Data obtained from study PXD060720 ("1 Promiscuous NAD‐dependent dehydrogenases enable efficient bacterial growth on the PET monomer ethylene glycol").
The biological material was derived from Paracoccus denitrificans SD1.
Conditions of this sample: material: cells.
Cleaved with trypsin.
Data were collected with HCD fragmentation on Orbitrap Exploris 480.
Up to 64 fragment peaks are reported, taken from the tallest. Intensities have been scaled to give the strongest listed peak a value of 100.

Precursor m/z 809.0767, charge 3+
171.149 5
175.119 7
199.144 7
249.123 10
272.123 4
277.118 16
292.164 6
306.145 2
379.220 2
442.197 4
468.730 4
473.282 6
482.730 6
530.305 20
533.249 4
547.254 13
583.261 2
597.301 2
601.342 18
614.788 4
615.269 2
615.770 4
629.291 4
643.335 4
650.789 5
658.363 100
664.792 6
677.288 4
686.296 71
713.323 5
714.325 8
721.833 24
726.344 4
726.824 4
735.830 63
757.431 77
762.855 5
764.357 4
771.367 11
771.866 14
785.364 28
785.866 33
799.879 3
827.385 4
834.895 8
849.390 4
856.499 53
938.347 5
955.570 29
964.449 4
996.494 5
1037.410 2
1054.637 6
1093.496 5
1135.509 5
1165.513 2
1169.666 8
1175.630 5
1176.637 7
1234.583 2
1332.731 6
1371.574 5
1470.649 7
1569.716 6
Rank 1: AAYKYETHEYDVVVVGAGGAGLR
P(correct): 99%
Modified residues: none; Chemical formula: C109H165N29O34; Theoretical neutral mass: 2424.2074 Da; Bond coverage: 17 of 22; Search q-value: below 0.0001; Protein: Succinate dehydrogenase flavoprotein subunit (sdhA, Q59661); Neutral mass: 2424.208 Da; Residues whose order the peaks leave open: A1-Y3, G19-L22
Peak annotations:
* 658.363 = y8
* 757.431 = y9
* 686.296 = b11(2+)
* 735.830 = b12(2+)
* 856.499 = y10
* 785.866 = b13(2+) 13C
* 955.570 = y11
* 785.364 = b13(2+)
* 530.305 = y6
* 601.342 = y7
* 547.254 = b9(2+)
* 834.895 = b14(2+)
* 1169.666 = y13
* 199.144 = internal-VV
* 175.119 = y1
* 1470.649 = b12
* 473.282 = y5
* 482.730 = b8(2+)
* 1569.716 = b13
* 1054.637 = y12
* 292.164 = internal-YK
* 1332.731 = y14
* 171.149 = internal-VV-28
* 1093.496 = b9
* 1371.574 = b11
* 996.494 = y19(2+)
* 677.288 = b11-18(2+)
* 964.449 = b8
* 726.824 = b12-18(2+)
* 726.344 = b6
* 827.385 = b7
* 379.220 = y9(2+)
* 597.301 = b5
* 306.145 = b3